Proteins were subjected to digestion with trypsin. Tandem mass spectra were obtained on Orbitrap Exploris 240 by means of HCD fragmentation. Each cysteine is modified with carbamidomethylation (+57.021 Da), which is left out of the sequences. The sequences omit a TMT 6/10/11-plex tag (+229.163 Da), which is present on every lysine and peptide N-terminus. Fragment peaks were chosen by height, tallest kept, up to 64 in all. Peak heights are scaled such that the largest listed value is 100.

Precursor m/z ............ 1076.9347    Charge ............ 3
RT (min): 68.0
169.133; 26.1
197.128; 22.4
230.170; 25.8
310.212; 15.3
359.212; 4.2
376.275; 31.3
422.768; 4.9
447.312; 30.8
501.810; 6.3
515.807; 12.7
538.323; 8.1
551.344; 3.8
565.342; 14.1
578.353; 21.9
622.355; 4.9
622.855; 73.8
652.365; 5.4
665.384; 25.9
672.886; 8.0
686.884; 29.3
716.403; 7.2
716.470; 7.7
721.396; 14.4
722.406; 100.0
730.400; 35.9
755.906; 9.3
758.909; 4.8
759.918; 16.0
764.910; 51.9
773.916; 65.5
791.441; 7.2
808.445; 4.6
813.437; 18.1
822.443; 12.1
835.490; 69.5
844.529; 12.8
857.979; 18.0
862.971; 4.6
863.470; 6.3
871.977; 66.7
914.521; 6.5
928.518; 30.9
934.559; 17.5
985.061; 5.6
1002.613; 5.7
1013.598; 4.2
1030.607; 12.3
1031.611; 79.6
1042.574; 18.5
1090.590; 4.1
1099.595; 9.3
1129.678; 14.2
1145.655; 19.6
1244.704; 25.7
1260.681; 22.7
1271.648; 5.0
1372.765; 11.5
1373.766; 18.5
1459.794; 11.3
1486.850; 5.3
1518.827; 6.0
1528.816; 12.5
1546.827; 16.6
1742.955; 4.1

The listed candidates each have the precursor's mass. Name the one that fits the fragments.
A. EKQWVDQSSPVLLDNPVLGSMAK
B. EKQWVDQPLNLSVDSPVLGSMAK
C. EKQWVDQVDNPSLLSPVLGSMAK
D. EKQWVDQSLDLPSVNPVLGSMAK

A - EKQWVDQSSPVLLDNPVLGSMAK. The b and y ion matches total 35 for A, 21 for B, 21 for C and 25 for D.

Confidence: secure
Assignments: 376.28: y1+, 447.31: y2+, 578.35: y3+, 665.38: y4+, 722.41: y5+, 835.49: y6+, 934.56: y7+, 1031.61: y8+, 1145.66: y9+, 1260.68: y10+, 1373.77: y11+, 1486.85: y12+, 359.21: b1+, 716.47: b2+, 844.53: b3+, 422.77: b3++, 1030.61: b4+, 515.81: b4++, 1129.68: b5+, 565.34: b5++, 1244.70: b6+, 622.86: b6++, 1372.77: b7+, 686.88: b7++, 1459.79: b8+, 730.40: b8++, 1546.83: b9+, 773.92: b9++, 822.44: b10++, 1742.96: b11+, 871.98: b11++, 928.52: b12++, 985.06: b13++, 1042.57: b14++, 1099.60: b15++, 721.40: b8-H2O++, 1528.82: b9-H2O+, 764.91: b9-H2O++, 813.44: b10-H2O++, 862.97: b11-H2O++, 863.47: b11-NH3++, 1090.59: b15-H2O++, 1002.61: a4+, 1518.83: a9+, 169.13: internal PV-CO, 197.13: internal PV, 310.21: internal PVL, 538.32: internal PVLLD, 652.37: internal PVLLDN, 230.17: intact tag